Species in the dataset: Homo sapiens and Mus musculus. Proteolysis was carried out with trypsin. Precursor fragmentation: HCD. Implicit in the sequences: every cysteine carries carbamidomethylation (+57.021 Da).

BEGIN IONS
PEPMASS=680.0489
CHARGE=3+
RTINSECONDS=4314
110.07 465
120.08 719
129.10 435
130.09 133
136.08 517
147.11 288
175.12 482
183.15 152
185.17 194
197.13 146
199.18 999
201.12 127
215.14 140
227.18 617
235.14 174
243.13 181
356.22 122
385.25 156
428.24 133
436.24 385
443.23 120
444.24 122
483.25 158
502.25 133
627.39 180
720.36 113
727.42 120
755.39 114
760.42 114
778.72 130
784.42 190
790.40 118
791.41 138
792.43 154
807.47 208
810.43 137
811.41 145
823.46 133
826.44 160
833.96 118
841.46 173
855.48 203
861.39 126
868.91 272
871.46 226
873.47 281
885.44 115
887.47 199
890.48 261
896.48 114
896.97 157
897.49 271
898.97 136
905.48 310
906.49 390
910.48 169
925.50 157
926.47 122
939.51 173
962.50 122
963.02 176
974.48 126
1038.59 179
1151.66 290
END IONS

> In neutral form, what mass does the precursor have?
From (m/z − 1.00728) × 3 we get 2037.125 Da.

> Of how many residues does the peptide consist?
Its length is 17 residues.

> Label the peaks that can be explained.
175.12 y1; 385.25 y3; 627.39 y5; 790.40 y6; 887.47 y7; 444.24 y7++; 792.43 y13++; 906.49 y15++; 963.02 y16++; 227.18 b2; 356.22 b3; 939.51 b8; 1038.59 b9; 1151.66 b10; 897.49 y15-H2O++; 199.18 a2

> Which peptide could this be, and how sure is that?
LLEVDNRVVLPM(+31.99)ELPIR
Match confidence: highly likely, 90%

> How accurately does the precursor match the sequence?
The error is -2.1 ppm, given a calculated m/z of 680.0504.

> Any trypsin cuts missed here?
missed=1; after R7.

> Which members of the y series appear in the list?
y1, y3, y5, y6, y7, y13, y15 and y16.

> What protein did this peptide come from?
Cytochrome c oxidase subunit 2 (Mtco2, P00405, Mus musculus), residues 135 to 151; it is shared, with other genes numbering 1.